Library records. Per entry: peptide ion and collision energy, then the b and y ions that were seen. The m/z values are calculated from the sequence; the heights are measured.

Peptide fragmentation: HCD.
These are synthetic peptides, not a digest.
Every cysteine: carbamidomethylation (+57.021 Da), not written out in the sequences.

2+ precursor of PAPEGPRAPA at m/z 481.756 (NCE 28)
169.097;23 b2
187.108;5 y2
258.145;1 y3
266.150;1 b3
284.664;1 y6++
349.185;1 y7++
353.188;1 b7++
388.706;3 b8++
395.193;1 b4
397.711;100 y8++
433.230;8 y9++
452.214;2 b5
511.299;4 y5
568.320;25 y6
697.363;13 y7
705.368;1 b7
776.405;2 b8
794.416;52 y8
865.453;7 y9

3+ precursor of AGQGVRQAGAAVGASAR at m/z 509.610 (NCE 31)
129.066;4 b2
175.119;3 y1
202.616;1 y4++
246.156;1 y2
257.124;3 b3
280.661;6 y6++
285.161;1 b6++
314.146;1 b4
333.188;5 y3
349.191;2 b7++
384.709;4 b8++
404.225;12 y4
413.214;8 b5
413.220;8 b9++
448.738;17 b10++
461.247;100 y5
484.257;10 b11++
533.791;1 b12++
557.807;6 y12++
560.315;29 y6
569.315;3 b6
607.342;3 y13++
631.352;14 y7
635.852;31 y14++
641.337;1 b15++
697.374;3 b7
699.882;6 y15++
702.389;3 y8
728.392;5 y16++
759.411;6 y9
768.411;3 b8
825.433;6 b9
830.448;1 y10
896.470;11 b10
967.507;18 b11
1066.575;1 b12

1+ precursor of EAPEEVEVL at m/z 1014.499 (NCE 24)
201.087;1 b2
231.170;1 y2
298.140;1 b3
360.213;1 y3
459.281;1 y4
556.225;15 b5
588.324;2 y5
655.293;48 b6
784.336;56 b7
814.419;52 y7
883.404;100 b8
885.456;1 y8

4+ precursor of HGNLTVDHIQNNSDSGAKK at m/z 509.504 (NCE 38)
147.113;88 y1
195.088;61 b2
245.653;31 y5++
275.208;34 y2
309.131;58 b3
403.266;29 y4
422.215;60 b4
437.712;98 b8++
490.298;98 y5
494.254;53 b9++
523.262;28 b5
558.283;88 b10++
605.325;75 y6
615.305;66 b11++
672.326;22 b12++
692.357;38 y7
737.358;100 b7
806.400;16 y8
807.398;18 y15++
874.417;37 b8
987.501;26 b9

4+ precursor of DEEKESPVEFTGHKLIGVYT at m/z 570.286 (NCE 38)
120.066;100 y1
245.077;39 b2
283.129;36 y2
374.119;10 b3
408.175;12 b7++
502.214;4 b4
552.303;11 y5
631.257;13 b5
718.289;53 b6
914.410;9 b8
1043.453;5 b9

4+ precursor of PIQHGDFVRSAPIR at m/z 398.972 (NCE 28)
175.119;16 y1
193.132;3 y3++
211.144;5 b2
238.634;16 b4++
267.145;4 b5++
288.203;2 y2
324.659;5 b6++
339.203;6 b3
350.217;2 y6++
350.854;3 b9+++
385.256;9 y3
399.751;7 y7++
403.544;4 b11+++
418.895;34 y11+++
461.581;4 y12+++
473.285;37 y8++
476.262;2 b4
499.276;35 y13+++
530.799;23 y9++
543.325;6 y5
559.309;100 y10++
604.812;4 b11++
627.839;73 y11++
691.868;10 y12++

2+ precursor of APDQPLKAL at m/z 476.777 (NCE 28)
132.102;14 y1
169.097;14 b2
203.139;22 y2
284.124;13 b3
331.234;16 y3
375.711;16 b7++
411.229;14 b8++
412.183;24 b4
441.258;100 y8++
444.318;3 y4
509.235;3 b5
541.371;55 y5
622.320;15 b6
669.429;8 y6
750.414;19 b7
784.456;29 y7
821.452;9 b8
881.509;7 y8

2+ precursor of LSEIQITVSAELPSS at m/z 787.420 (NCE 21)
290.135;100 y3
330.166;4 b3
403.219;11 y4
443.250;5 b4
571.309;11 b5
684.393;15 b6
690.330;28 y7
785.440;6 b7
789.399;5 y8
884.509;14 b8
890.447;9 y9
1003.531;6 y10
1171.620;17 b11
1284.705;18 b12

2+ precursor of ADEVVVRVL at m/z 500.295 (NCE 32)
132.102;3 y1
187.071;36 b2
231.170;2 y2
293.208;3 y5++
316.114;37 b3
342.742;1 y6++
385.214;1 b7++
387.271;17 y3
415.182;10 b4
486.340;48 y4
514.251;2 b5
585.408;100 y5
613.319;1 b6
684.477;41 y6
769.420;4 b7
813.519;19 y7
868.489;1 b8
928.546;4 y8

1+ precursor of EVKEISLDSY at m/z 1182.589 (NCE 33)
182.081;5 y1
229.118;5 b2
357.213;21 b3
486.256;100 b4
599.340;45 b5
686.372;35 b6
799.456;10 b7
914.483;21 b8
954.478;25 y8
1001.515;11 b9

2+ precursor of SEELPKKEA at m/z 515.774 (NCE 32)
217.082;69 b2
286.674;5 y5++
343.216;4 y6++
346.124;77 b3
347.193;24 y3
407.737;14 y7++
459.209;4 b4
471.251;11 b8++
472.258;4 y8++
475.287;10 y4
572.340;100 y5
685.424;23 y6
812.451;7 b7
814.467;32 y7

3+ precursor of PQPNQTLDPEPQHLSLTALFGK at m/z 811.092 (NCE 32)
147.113;9 y1
204.134;24 y2
226.119;100 b2
268.166;2 y5++
351.203;33 y3
437.214;2 b4
464.287;10 y4
535.324;8 y5
543.819;13 y10++
565.273;4 b5
607.848;1 y11++
636.372;9 y6
656.375;47 y12++
666.321;3 b6
720.896;2 y13++
741.852;2 b13++
749.456;5 y7
769.422;36 y14++
798.394;2 b14++
826.936;6 y15++
836.488;20 y8
883.478;4 y16++
894.432;17 b8
934.002;4 y17++
949.572;14 y9
984.495;2 b18++
991.484;2 b9
1055.052;2 y19++
1086.631;11 y10
1103.579;17 y20++
1120.527;4 b10
1214.689;2 y11
1311.742;30 y12
1537.837;19 y14
1652.864;2 y15

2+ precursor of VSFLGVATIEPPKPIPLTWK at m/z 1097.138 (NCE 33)
147.113;4 y1
333.192;15 y2
334.176;15 b3
434.240;17 y3
447.260;6 b4
504.282;25 b5
588.861;11 y10++
603.350;13 b6
644.377;51 y5
674.387;5 b7
775.435;5 b8
854.513;29 y7
931.045;5 b18++
982.608;6 y8
1079.661;6 y9
1176.714;100 y10
1305.757;21 y11
1418.841;10 y12
1519.888;21 y13
1590.925;22 y14
1747.015;7 y16